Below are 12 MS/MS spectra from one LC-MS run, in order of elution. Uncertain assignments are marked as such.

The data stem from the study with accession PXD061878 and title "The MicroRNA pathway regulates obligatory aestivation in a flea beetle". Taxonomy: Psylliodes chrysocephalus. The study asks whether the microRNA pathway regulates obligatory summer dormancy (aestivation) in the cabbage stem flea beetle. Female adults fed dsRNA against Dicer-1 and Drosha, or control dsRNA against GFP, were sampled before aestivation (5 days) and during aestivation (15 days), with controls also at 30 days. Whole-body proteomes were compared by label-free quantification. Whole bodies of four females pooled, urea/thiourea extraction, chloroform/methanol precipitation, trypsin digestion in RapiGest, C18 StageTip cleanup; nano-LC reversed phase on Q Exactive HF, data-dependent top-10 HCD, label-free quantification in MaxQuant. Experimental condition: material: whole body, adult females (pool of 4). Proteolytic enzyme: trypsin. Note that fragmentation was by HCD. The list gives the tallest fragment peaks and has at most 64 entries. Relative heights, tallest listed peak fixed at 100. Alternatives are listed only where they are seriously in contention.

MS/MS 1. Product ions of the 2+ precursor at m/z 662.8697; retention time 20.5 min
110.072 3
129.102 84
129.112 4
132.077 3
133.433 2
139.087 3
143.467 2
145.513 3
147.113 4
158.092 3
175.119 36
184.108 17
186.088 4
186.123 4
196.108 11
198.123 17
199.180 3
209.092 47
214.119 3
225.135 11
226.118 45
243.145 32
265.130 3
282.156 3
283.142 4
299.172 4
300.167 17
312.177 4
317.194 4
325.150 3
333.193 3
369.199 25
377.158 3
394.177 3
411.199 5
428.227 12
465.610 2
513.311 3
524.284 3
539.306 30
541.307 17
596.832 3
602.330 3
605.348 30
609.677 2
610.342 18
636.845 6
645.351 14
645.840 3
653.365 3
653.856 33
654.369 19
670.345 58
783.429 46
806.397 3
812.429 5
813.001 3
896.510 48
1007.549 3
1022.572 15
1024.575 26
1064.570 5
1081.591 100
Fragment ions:
y1	175.119
y2	312.177
y3	369.199
y5	539.306
y6	670.345
y7	783.429
y8	896.510
y9	1024.575
y10	1081.591
y11^2+	605.348
b2	243.145
b3	300.167
b4	428.227
b5	541.307
y1-NH3	158.092
y9-NH3	1007.549
y10-NH3	1064.570
y11-NH3^2+	596.832
b2-H2O	225.135
b2-NH3	226.118
b3-H2O	282.156
b3-NH3	283.142
b4-NH3	411.199
b5-NH3	524.284
a5	513.311
precursor-H2O^2+	653.365
precursor-NH3^2+	653.856
int(GQ)	186.088
int(KG)	186.123
int(GQL)	299.172
H immonium	110.072
R immonium	129.112
Match: NKGQLIMGIGHR at M+1 (very strong, 99%)
Mods: none | Share of listed intensity explained: 66% | Bond coverage: 10 of 11 | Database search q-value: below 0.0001 | Species: Psylliodes chrysocephalus | Residues whose order the peaks leave open: G8-I9

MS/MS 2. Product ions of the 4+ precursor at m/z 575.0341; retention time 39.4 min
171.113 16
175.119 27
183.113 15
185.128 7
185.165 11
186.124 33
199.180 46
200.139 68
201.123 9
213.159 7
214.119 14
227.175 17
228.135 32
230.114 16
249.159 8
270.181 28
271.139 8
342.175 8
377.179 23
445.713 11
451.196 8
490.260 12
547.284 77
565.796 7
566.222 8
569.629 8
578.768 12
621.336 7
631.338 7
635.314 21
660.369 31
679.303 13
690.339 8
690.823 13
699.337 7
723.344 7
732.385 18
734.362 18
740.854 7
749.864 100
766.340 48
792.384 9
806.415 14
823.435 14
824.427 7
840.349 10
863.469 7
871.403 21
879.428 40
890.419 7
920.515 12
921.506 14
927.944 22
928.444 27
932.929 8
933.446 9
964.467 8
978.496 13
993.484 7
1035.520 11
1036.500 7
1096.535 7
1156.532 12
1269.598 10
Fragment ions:
y1	175.119
y3	377.179
y4	490.260
y5	547.284
y6	660.369
y7	823.435
y9	1096.535
y12^2+	734.362
y14^2+	871.403
y15^2+	927.944
b2	228.135
b3	342.175
y7-NH3	806.415
a2	200.139
y15^2+ isotope	928.444
Match: NLNVLNC(cam)PHHC(cam)IYIGISDR at M+2 (very strong, 98%)
Mods: carbamidomethylation on C7 and carbamidomethylation on C11 | Share of listed intensity explained: 35% | Bond coverage: 12 of 18 | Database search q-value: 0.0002 | Species: Psylliodes chrysocephalus | Residues whose order the peaks leave open: N1-L2, N6-C7, P8-H10, C11-I12, S17-D18

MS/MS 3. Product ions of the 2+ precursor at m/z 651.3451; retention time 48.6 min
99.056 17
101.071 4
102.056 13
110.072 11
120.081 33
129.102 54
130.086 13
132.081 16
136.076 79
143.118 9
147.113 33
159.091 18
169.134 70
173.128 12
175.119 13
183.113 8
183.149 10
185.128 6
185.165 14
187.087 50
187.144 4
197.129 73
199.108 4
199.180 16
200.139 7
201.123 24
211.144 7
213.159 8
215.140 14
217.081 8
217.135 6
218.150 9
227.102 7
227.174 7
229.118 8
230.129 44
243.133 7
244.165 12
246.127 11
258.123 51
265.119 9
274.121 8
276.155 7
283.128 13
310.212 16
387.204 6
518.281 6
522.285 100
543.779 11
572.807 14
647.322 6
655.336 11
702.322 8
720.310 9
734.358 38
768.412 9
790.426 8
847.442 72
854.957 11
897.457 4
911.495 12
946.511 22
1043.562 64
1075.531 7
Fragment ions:
y1	147.113
y2	276.155
y4	518.281
y5	647.322
y6	734.358
y7	847.442
y8	946.511
y9	1043.562
y9^2+	522.285
b2	258.123
y1-H2O	129.102
y1-NH3	130.086
a2	230.129
int(PVI)	310.212
E immonium	102.056
W immonium	159.091
Match: AWPVISEEIEK at M+1 (very strong, 99%)
Mods: none | Share of listed intensity explained: 44% | Bond coverage: 8 of 10 | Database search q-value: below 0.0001 | Species: Psylliodes chrysocephalus | Residues whose order the peaks leave open: A1-W2, E8-I9

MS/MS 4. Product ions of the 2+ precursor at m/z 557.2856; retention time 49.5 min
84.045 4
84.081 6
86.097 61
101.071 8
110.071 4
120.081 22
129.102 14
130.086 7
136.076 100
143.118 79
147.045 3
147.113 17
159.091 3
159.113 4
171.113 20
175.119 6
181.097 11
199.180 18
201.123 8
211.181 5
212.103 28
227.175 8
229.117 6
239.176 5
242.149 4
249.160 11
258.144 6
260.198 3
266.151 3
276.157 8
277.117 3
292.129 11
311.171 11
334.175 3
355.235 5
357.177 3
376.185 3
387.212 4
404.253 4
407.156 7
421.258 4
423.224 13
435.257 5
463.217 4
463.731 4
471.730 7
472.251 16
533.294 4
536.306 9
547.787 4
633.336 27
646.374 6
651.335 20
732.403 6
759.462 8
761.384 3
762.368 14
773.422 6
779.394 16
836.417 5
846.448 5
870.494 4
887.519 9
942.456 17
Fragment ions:
y1	147.113
y2	276.157
y3	423.224
y4	536.306
y5	651.335
y6	779.394
y7	942.456
y7^2+	471.730
b2	171.113
b3	334.175
y1-H2O	129.102
y1-NH3	130.086
y2-H2O	258.144
y6-H2O	761.384
y6-NH3	762.368
y7-NH3^2+	463.217
a2	143.118
int(DL-CO)	201.123
int(DL)	229.117
int(FE)	277.117
int(YQ)	292.129
int(QDL)	357.177
int(DLF)	376.185
int(YQD)	407.156
E-H2O immonium	84.045
K-NH3 immonium	84.081
L/I immonium	86.097
Q immonium	101.071
F immonium	120.081
Y immonium	136.076
Match: GLYQDLFEK at M+1 (very strong, 99%)
Mods: none | Share of listed intensity explained: 66% | Bond coverage: 7 of 8 | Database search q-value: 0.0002 | Species: Psylliodes chrysocephalus | Residues whose order the peaks leave open: G1-L2

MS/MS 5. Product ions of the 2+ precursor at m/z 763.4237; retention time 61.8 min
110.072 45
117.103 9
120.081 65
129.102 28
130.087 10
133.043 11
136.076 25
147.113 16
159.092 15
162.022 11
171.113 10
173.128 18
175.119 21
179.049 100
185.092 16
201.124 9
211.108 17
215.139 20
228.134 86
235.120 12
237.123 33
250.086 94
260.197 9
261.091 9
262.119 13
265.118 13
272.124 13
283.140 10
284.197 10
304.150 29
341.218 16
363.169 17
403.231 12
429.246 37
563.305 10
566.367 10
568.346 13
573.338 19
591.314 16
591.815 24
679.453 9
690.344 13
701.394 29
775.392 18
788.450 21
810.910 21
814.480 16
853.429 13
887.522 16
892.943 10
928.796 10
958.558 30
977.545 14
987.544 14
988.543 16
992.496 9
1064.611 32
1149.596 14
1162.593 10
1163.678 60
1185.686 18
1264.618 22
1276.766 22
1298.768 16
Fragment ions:
y1	179.049
y2	250.086
y3	363.169
b5	566.367
b6	679.453
b10	1064.611
b11	1163.678
b12	1276.766
b11-H2O^2+	573.338
int(VDG)	272.124
int(VIA)	284.197
int(NLI)	341.218
C(cam) immonium	133.043
Match: KPNLILNVDGVIAC(cam) (strong, 90%)
Mods: carbamidomethylation on C14 | Share of listed intensity explained: 29% | Bond coverage: 6 of 13 | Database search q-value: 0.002 | Species: Psylliodes chrysocephalus | Cleavage: one end was not made by the enzyme | Residues whose order the peaks leave open: K1-I5, N7-G10

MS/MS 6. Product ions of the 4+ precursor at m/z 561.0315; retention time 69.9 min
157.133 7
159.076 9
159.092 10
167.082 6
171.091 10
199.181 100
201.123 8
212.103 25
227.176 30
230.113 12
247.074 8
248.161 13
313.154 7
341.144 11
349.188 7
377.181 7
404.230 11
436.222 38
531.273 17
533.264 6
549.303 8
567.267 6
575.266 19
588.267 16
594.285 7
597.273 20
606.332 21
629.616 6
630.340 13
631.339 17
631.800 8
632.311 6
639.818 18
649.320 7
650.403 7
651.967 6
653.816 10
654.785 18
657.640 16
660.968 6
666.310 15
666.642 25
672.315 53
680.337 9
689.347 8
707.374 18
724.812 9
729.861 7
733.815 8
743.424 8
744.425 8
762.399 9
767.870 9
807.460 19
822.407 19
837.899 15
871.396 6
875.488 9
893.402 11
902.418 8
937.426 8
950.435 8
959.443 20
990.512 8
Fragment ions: none
Match: unknown

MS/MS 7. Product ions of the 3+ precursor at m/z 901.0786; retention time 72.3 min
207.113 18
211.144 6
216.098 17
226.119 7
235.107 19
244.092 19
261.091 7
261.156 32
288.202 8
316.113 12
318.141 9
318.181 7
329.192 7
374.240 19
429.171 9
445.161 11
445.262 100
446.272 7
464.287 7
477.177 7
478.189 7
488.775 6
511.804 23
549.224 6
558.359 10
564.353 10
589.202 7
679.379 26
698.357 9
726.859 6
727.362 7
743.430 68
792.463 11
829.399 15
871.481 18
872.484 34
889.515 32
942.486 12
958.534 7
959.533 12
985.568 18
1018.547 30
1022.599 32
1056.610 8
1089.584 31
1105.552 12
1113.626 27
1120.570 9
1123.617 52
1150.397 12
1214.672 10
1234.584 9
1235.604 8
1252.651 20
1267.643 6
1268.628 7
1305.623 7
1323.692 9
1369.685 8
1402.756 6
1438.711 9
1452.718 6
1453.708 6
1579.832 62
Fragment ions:
y2	261.156
y3	374.240
y5	558.359
y7	743.430
y8	872.484
y9	985.568
y10	1056.610
y11	1113.626
y12	1214.672
y14	1402.756
b2	244.092
b4	429.171
b5	589.202
b10	1150.397
a2	216.098
Match: DQGQC(cam)GSC(cam)WAFSTTGALEGQLAINK at M+2 (very strong, 99%)
Mods: carbamidomethylation on C5 and carbamidomethylation on C8 | Share of listed intensity explained: 28% | Bond coverage: 14 of 24 | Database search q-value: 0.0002 | Species: Psylliodes chrysocephalus | Residues whose order the peaks leave open: D1-Q2, G3-Q4, G6-A10, S12-T13, G19-Q20, L21-A22, N24-K25

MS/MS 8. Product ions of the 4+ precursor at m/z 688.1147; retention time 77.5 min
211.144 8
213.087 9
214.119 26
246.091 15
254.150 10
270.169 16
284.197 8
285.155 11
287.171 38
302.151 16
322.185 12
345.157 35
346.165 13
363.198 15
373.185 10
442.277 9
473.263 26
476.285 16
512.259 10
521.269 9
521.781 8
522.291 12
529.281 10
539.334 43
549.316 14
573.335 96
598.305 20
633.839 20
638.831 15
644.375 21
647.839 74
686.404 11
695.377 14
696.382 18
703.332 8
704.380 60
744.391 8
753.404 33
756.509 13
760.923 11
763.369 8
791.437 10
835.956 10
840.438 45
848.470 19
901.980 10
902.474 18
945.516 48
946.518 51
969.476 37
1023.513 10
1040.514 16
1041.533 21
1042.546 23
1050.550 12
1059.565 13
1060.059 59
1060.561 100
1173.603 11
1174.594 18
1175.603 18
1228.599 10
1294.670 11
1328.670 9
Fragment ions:
y2	322.185
y4	549.316
y5	696.382
y6	753.404
y7	840.438
y8	969.476
y9	1040.514
y11	1228.599
b5	703.332
b8	1041.533
b8^2+	521.269
b10^2+	598.305
b11	1294.670
b11^2+	647.839
b12^2+	704.380
b13^2+	760.923
b8-H2O	1023.513
b8-H2O^2+	512.259
b11-H2O^2+	638.831
b12-H2O^2+	695.377
int(PGV)	254.150
Match: ELHWHPQLPGVIISTAESGFNIFR at M+1 (very strong, 99%)
Mods: none | Share of listed intensity explained: 33% | Bond coverage: 13 of 23 | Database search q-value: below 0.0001 | Species: Psylliodes chrysocephalus | Residues whose order the peaks leave open: E1-H5, P6-L8, P9-G10, S14-T15, N21-I22, F23-R24

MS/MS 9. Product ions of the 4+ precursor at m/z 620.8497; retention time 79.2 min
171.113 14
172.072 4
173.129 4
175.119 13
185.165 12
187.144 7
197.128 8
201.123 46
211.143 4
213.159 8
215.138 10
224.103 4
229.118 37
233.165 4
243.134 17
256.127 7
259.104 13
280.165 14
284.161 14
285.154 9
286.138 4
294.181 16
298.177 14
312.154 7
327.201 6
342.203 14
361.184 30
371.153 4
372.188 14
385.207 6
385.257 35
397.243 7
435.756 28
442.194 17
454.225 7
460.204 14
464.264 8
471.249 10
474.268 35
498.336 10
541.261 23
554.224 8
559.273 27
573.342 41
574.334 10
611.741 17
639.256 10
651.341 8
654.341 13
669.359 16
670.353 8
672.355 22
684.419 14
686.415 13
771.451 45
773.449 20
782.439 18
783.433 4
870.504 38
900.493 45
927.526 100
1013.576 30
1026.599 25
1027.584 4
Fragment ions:
y1	175.119
y3	361.184
y4	474.268
y5	573.342
y6	686.415
y7	773.449
y8	870.504
y8^2+	435.756
y9	927.526
y9^2+	464.264
y10	1026.599
b2	171.113
b3	286.138
b5	460.204
b6	559.273
b7	672.355
b5-H2O	442.194
b6-H2O	541.261
b7-H2O	654.341
int(GN)	172.072
int(VT-CO)	173.129
int(VI-CO)	185.165
int(TI-CO)	187.144
int(PV)	197.128
int(VT)	201.123
int(IP)	211.143
int(VI)	213.159
int(TI)	215.138
int(SGN)	259.104
int(PVT-H2O)	280.165
int(GNL)	285.154
int(PVT)	298.177
int(NLV)	327.201
int(ISGN)	372.188
int(SVIP)	397.243
Match: VADSSVIPVTISGNLVGPSIVIGER at M+1 (strong, 95%)
Mods: none | Share of listed intensity explained: 61% | Bond coverage: 14 of 24 | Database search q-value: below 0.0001 | Species: Psylliodes chrysocephalus | Residues whose order the peaks leave open: V1-A2, P8-L15, G23-E24

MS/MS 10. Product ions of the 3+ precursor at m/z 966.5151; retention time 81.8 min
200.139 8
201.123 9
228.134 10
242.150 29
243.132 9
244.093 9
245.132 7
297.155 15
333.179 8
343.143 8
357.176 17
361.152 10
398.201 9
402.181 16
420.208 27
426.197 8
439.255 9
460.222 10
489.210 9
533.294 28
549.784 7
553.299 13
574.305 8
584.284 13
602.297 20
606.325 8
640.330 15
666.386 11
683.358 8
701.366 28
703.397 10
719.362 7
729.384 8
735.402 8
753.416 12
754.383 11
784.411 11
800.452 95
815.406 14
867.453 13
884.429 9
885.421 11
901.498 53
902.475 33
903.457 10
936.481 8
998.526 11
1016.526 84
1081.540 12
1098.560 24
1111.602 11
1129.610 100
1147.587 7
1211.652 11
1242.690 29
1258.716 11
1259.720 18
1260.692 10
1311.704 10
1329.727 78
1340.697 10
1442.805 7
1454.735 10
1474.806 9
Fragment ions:
y3	333.179
y4	420.208
y5	533.294
y7	703.397
y8	800.452
y9	901.498
y10	1016.526
y11	1129.610
y12	1242.690
y13	1329.727
y14	1442.805
b2	242.150
b3	402.181
b4	489.210
b5	602.297
b6	701.366
b7	815.406
b10	1098.560
b11	1211.652
b12	1340.697
b13	1454.735
y10-H2O	998.526
y11-H2O	1111.602
y13-H2O	1311.704
b5-H2O	584.284
b6-H2O	683.358
b8-H2O	884.429
b8-NH3	885.421
b10-NH3	1081.540
a5	574.305
int(NI-CO)	200.139
int(SL)	201.123
int(NI)	228.134
int(LE)	243.132
int(EN)	244.093
int(C(cam)SL-H2O)	343.143
int(LEN)	357.176
int(C(cam)SL)	361.152
int(VNSP)	398.201
int(PVLE)	439.255
int(C(cam)SLV)	460.222
int(PVLEN)	553.299
int(PVLENI)	666.386
Match: LQC(cam)SLVNSPVLENISIIDTPGILSGEK at M+1 (very strong, 99%)
Mods: carbamidomethylation on C3 | Share of listed intensity explained: 79% | Bond coverage: 20 of 26 | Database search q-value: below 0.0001 | Species: Psylliodes chrysocephalus | Residues whose order the peaks leave open: L1-Q2, S8-V10, G21-I22, G25-K27

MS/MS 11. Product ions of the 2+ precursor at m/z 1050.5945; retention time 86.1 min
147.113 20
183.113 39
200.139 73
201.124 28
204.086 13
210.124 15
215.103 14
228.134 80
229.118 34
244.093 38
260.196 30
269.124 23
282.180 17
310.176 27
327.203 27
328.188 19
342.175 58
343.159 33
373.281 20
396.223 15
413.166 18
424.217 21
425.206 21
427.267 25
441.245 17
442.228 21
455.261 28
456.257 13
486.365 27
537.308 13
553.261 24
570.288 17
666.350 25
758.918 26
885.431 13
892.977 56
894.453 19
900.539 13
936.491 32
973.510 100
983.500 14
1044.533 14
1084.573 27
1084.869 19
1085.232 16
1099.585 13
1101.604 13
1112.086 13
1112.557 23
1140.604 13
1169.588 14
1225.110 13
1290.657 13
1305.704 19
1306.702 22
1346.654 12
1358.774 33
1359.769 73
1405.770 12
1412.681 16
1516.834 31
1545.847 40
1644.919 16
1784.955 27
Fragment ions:
y1	147.113
y2	260.196
y3	373.281
y12	1359.769
y13	1545.847
y14	1644.919
b2	228.134
b3	342.175
b4	455.261
b2-H2O	210.124
b5-NH3	537.308
b8-NH3	983.500
a2	200.139
a4	427.267
int(NIV)	327.203
int(VQN(deam))	343.159
int(NNIV)	441.245
Match: LNNIVWPYIAAEVQN(deam)IIK at M+1 (weak, 40%); else LNNIVWPYIAAEVQ(deam)NIIK at M+1 (very weak, 5%)

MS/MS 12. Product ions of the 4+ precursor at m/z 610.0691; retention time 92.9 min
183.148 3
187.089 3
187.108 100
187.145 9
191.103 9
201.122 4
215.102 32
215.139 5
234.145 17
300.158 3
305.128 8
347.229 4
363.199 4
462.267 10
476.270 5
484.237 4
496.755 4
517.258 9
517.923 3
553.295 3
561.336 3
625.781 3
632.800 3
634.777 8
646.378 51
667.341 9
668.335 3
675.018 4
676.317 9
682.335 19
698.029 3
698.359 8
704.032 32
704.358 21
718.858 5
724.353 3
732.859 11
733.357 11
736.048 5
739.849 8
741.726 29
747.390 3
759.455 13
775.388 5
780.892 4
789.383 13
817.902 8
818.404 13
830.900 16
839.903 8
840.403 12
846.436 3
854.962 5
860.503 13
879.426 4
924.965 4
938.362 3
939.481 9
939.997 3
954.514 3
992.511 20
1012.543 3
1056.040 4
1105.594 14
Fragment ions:
y2	234.145
y3	347.229
y4	476.270
y6	646.378
y7	759.455
y8	860.503
y15^2+	854.962
y17^2+	954.514
y18^3+	675.018
y19^3+	704.032
y20^3+	741.726
b2	215.102
b11^2+	634.777
b13^2+	739.849
b14^2+	789.383
b15^2+	839.903
b17^2+	924.965
b11-H2O^2+	625.781
b15-H2O^2+	830.900
a2	187.108
int(TI-CO)	187.145
int(LS)	201.122
int(TI)	215.139
int(GLE)	300.158
b15^2+ isotope	840.403
Match: DVLSDAQEMLKPLVTIGLEISK, carrying a calcium ion in place of two protons (+37.947 Da) at an undetermined site (strong, 90%)
Species: Psylliodes chrysocephalus